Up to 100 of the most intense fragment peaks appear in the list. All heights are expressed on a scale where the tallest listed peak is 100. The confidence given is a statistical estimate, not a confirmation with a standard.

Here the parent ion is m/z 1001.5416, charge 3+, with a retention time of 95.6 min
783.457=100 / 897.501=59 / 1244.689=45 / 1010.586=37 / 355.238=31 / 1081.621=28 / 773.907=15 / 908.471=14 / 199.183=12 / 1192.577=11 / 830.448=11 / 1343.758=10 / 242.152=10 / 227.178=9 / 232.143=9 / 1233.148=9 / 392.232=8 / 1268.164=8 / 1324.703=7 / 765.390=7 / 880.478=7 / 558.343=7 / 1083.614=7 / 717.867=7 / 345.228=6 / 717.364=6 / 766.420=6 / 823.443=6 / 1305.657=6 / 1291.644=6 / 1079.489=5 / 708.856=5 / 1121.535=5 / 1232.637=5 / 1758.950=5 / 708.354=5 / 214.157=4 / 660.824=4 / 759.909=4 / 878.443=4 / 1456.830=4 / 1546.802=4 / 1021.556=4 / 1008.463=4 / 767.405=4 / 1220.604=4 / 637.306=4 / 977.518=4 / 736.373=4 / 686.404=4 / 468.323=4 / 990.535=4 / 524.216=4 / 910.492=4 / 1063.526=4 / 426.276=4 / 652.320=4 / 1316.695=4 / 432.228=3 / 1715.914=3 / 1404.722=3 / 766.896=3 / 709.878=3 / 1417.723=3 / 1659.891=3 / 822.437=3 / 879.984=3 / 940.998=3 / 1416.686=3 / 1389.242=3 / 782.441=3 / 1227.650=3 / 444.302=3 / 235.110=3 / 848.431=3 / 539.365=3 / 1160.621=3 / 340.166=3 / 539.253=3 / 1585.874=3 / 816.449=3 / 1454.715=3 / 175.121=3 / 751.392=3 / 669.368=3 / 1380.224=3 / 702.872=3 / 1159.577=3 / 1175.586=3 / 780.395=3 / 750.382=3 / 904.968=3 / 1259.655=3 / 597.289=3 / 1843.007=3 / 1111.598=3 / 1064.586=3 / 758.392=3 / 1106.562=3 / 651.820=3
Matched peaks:
m/z 175.121: y1+ +R
m/z 232.143: y2+ +G
m/z 345.228: y3+ +L
m/z 444.302: y4+ +V
m/z 558.343: y5+ +N
m/z 686.404: y6+ +Q
m/z 783.457: y7+ +P
m/z 392.232: y7++
m/z 897.501: y8+ +N
m/z 1010.586: y9+ +L
m/z 1081.621: y10+ +A
m/z 1244.689: y11+ +Y
m/z 1343.758: y12+ +V
m/z 1456.830: y13+ +L
m/z 1585.874: y14+ +E
m/z 1843.007: y16+ +QE
m/z 990.535: y17++ +H
m/z 1232.637: y22++
m/z 1268.164: y23++ +A
m/z 1324.703: y24++ +I
m/z 227.178: b2+ +IL
m/z 355.238: b3+ +Q
m/z 468.323: b4+ +I
m/z 539.365: b5+ +A
m/z 782.441: b7+ +NE
m/z 1546.802: b14+
m/z 773.907: b14++
m/z 1659.891: b15+ +L
m/z 830.448: b15++
m/z 1758.950: b16+ +V
m/z 879.984: b16++
m/z 669.368: y6-NH3+
m/z 766.420: y7-NH3+
m/z 880.478: y8-NH3+
m/z 1064.586: y10-NH3+
m/z 1227.650: y11-NH3+
m/z 1259.655: y23-NH3++
m/z 1380.224: y25-NH3++
m/z 822.437: b8-NH3+
m/z 765.390: b14-NH3++
m/z 199.183: a2+
m/z 214.157: LQ-CO internal
m/z 235.110: YA internal
m/z 242.152: LQ internal
m/z 340.166: NPQ internal
m/z 426.276: LQIA internal
m/z 524.216: HQEE internal
m/z 1233.148: y22++ M+1
Call: ILQIANEGAIHQEELVYALNPQNVLGR (99%)
Mods: none
Molecular formula: C133H216N38O41
Theoretical neutral mass: 3001.5985 Da

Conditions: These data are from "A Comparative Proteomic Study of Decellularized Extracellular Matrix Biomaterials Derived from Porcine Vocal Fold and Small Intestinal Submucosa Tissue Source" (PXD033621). Organism: Sus scrofa. The protease here was trypsin. For these measurements the instrument was Orbitrap Fusion.